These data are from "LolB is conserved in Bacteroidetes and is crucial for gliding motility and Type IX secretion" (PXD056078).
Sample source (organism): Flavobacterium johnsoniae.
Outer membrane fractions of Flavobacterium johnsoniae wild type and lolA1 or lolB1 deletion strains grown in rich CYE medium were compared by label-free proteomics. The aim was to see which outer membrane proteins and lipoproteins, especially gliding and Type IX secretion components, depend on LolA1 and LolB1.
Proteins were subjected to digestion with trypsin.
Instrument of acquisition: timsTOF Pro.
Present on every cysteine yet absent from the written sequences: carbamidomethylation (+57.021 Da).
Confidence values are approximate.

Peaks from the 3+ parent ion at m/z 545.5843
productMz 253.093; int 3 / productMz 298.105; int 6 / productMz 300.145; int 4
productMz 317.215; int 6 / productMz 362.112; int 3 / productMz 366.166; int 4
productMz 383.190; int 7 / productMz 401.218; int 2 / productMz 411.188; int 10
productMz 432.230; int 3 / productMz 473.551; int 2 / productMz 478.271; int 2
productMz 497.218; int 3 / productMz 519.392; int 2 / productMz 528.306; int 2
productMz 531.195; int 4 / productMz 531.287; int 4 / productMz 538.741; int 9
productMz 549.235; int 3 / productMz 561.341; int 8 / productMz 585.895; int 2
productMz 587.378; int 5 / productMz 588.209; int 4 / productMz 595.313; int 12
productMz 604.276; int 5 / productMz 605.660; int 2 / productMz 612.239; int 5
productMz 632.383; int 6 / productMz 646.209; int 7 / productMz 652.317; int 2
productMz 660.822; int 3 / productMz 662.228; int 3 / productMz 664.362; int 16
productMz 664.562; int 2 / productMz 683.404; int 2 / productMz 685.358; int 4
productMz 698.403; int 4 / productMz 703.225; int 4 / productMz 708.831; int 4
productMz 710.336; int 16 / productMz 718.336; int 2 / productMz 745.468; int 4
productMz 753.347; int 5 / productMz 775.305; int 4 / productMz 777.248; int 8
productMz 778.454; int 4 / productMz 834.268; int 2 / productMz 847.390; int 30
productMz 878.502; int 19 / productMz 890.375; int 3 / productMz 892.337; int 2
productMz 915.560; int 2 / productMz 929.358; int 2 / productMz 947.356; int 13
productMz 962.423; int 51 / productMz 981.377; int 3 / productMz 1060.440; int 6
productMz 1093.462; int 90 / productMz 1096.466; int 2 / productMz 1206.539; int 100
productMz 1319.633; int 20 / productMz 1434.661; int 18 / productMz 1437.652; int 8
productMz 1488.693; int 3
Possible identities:
1. EADLLMDHDYDGIK (prob. 0.99)
Modified residues: none
Error: +1.0 ppm
Share of listed intensity explained: 63%
Bond coverage: 10 of 13
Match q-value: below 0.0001
Precursor neutral mass: 1633.731 Da
Order taken from the database: Y10-D11, G12-K14
Matched peaks:
productMz 253.093; int 3; label int DH / productMz 298.105; int 6; label b3-H2O / productMz 300.145; int 4; label ?
productMz 317.215; int 6; label y3 / productMz 362.112; int 3; label ? / productMz 366.166; int 4; label ?
productMz 383.190; int 7; label ? / productMz 401.218; int 2; label ? / productMz 411.188; int 10; label b4-H2O
productMz 432.230; int 3; label ? / productMz 473.551; int 2; label ? / productMz 478.271; int 2; label ?
productMz 497.218; int 3; label int LMDH / productMz 519.392; int 2; label ? / productMz 528.306; int 2; label ?
productMz 531.195; int 4; label ? / productMz 531.287; int 4; label ? / productMz 538.741; int 9; label ?
productMz 549.235; int 3; label ? / productMz 561.341; int 8; label ? / productMz 585.895; int 2; label ?
productMz 587.378; int 5; label ? / productMz 588.209; int 4; label ? / productMz 595.313; int 12; label y5
productMz 604.276; int 5; label ? / productMz 605.660; int 2; label ? / productMz 612.239; int 5; label ?
productMz 632.383; int 6; label ? / productMz 646.209; int 7; label ? / productMz 652.317; int 2; label ?
productMz 660.822; int 3; label ? / productMz 662.228; int 3; label ? / productMz 664.362; int 16; label ?
productMz 664.562; int 2; label ? / productMz 683.404; int 2; label ? / productMz 685.358; int 4; label ?
productMz 698.403; int 4; label ? / productMz 703.225; int 4; label ? / productMz 708.831; int 4; label y12-H2O^2+
productMz 710.336; int 16; label y6 / productMz 718.336; int 2; label ? / productMz 745.468; int 4; label ?
productMz 753.347; int 5; label y13^2+ / productMz 775.305; int 4; label ? / productMz 777.248; int 8; label ?
productMz 778.454; int 4; label ? / productMz 834.268; int 2; label ? / productMz 847.390; int 30; label y7
productMz 878.502; int 19; label ? / productMz 890.375; int 3; label ? / productMz 892.337; int 2; label ?
productMz 915.560; int 2; label ? / productMz 929.358; int 2; label ? / productMz 947.356; int 13; label ?
productMz 962.423; int 51; label y8 / productMz 981.377; int 3; label ? / productMz 1060.440; int 6; label ?
productMz 1093.462; int 90; label y9 / productMz 1096.466; int 2; label ? / productMz 1206.539; int 100; label y10
productMz 1319.633; int 20; label y11 / productMz 1434.661; int 18; label y12 / productMz 1437.652; int 8; label ?
productMz 1488.693; int 3; label y13-NH3